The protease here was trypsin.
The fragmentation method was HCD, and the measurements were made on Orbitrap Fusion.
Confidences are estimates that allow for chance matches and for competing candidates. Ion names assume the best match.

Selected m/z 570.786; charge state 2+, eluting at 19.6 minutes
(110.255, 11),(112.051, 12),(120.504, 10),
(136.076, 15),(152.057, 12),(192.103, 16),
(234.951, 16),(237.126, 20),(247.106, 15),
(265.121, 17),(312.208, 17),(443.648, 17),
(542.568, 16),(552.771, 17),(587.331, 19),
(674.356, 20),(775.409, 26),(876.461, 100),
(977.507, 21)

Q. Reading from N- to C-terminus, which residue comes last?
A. Arginine (R).

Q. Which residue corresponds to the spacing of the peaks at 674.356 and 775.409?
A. The observed gap, 101.053, agrees with the residue mass of threonine (T), 101.048.

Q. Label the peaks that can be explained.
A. 587.331: y5; 674.356: y6 +S; 775.409: y7 +T; 876.461: y8 +T; 977.507: y9 +T; 265.121: b2 +YT; 247.106: b2-H2O; 237.126: a2; 136.076: Y immonium

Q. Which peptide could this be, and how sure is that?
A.
  YTTTSNQLGR	secure

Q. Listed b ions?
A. b2.

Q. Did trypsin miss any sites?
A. No site was missed.

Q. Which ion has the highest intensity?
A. What appears at m/z 876.461 is y8, namely the last 8 residues (TTSNQLGR), charge 1+.

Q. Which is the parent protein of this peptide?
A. cytochrome-c oxidase (ctaC2, A0A0D8FR91), residues 219 to 228.